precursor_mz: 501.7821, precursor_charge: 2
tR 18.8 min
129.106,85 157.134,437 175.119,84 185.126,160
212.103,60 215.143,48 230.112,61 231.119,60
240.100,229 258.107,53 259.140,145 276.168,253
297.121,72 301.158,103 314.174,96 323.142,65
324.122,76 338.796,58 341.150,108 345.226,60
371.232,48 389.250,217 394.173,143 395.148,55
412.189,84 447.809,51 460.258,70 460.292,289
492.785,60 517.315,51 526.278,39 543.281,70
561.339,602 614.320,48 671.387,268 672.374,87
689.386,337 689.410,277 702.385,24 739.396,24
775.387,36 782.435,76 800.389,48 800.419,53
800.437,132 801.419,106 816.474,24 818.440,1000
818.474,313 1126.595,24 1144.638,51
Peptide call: AIEQTAITR
ID confidence: 0.99
Modifications: none
Formula: C42H75N13O15
Monoisotopic mass: 1001.5506 Da
Residues whose order the peaks leave open: A1-I2
Assigned peaks: 157.13 [a_2] | 175.12 [y_1] | 185.13 [b_2] | 259.14 [y_2-NH3] | 276.17 [y_2] | 314.17 [b_3] | 389.25 [y_3] | 460.29 [y_4] | 492.79 [precursor-H2O 2+] | 543.28 [b_5] | 561.34 [y_5] | 614.32 [b_6] | 671.39 [y_6-H2O] | 672.37 [y_6-NH3] | 689.39 [y_6] | 800.42 [y_7-H2O] | 801.42 [y_7-NH3] | 818.44 [y_7]

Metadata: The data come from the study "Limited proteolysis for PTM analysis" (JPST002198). Peptides were generated by digestion with trypsin. MS used: TripleTOF 5600.